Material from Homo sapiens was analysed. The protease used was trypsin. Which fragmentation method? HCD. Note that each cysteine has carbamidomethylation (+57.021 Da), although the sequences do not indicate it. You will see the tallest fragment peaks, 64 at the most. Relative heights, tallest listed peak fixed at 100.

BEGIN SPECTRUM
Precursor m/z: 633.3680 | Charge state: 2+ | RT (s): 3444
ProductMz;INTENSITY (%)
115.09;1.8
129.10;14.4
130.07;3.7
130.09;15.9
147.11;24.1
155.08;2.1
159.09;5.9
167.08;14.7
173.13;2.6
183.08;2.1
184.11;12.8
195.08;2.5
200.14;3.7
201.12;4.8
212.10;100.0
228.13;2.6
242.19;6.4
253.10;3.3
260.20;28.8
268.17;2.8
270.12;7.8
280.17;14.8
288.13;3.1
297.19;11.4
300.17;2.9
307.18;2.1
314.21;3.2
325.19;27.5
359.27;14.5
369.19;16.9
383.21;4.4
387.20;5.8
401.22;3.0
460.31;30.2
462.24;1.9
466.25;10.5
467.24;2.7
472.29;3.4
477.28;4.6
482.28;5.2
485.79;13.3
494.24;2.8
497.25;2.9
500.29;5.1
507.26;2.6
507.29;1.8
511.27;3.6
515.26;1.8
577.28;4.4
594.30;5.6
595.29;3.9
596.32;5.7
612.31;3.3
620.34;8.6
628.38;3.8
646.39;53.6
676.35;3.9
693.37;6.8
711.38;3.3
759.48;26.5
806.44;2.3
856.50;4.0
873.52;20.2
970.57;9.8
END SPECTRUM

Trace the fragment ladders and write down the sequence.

For precursor m/z 633.3680 and charge 2+: neutral mass 1264.721 Da.

y-ion series, C-terminus onward, starting at 19.018 (water plus a proton):
y1 147.11: +128.09 = K
y2 260.20: +113.09 = L/I
y3 359.27: +99.07 = V
y4 460.31: +101.04 = T
y5 646.39: +186.08 = W
y6 759.48: +113.09 = L/I
y7 873.52: +114.04 = N
y8 970.57: +97.05 = P
The whole peptide (MH+) lies 295.16 above the last y ion, matching a gap of unknown composition

In the b series, reading runs from the N-terminus and begins at a proton (1.007):
b ion 183.08: +182.07 = a gap of unknown composition
b ion 507.26: +324.18 = a gap of unknown composition
b ion 620.34: +113.08 = L/I

From b 183.08, y 970.57 and the neutral mass: 113.09 = L/I

The steps fix <182.07>LPNLWTVLK, where a mass stands for residues that they leave open. L = Leu or Ile.

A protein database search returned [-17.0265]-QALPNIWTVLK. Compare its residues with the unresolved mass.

182.07 = [-17.0265]-QA (calculated 182.069)
Calculated mass 1264.718 Da; observed 1264.721 Da.

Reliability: 99%
Assigned peaks: y1-18 (129.10), y1-17 (130.09), y1 (147.11), a2 (155.08), W immonium (159.09), internal-TV-28 (173.13), b2 (183.08), internal-PN-28 (184.11), internal-NI-28 (200.14), internal-TV (201.12), internal-PN (212.10), internal-NI (228.13), y2-18 (242.19), y2 (260.20), a3 (268.17), internal-WT-18 (270.12), internal-WT (288.13), internal-IW (300.17), internal-TVL (314.21), internal-LPN (325.19), y3 (359.27), internal-WTV-18 (369.19), internal-IWT-18 (383.21), internal-WTV (387.20), internal-IWT (401.22), y4 (460.31), y8-17^2+ (477.28), y8^2+ (485.79), internal-IWTV (500.29), b5 (507.26), internal-PNIW (511.27), internal-NIWT (515.26), internal-PNIWT (612.31), b6 (620.34), y5-18 (628.38), y5 (646.39), internal-PNIWTV (711.38), y6 (759.48), y7-17 (856.50), y7 (873.52), y8 (970.57)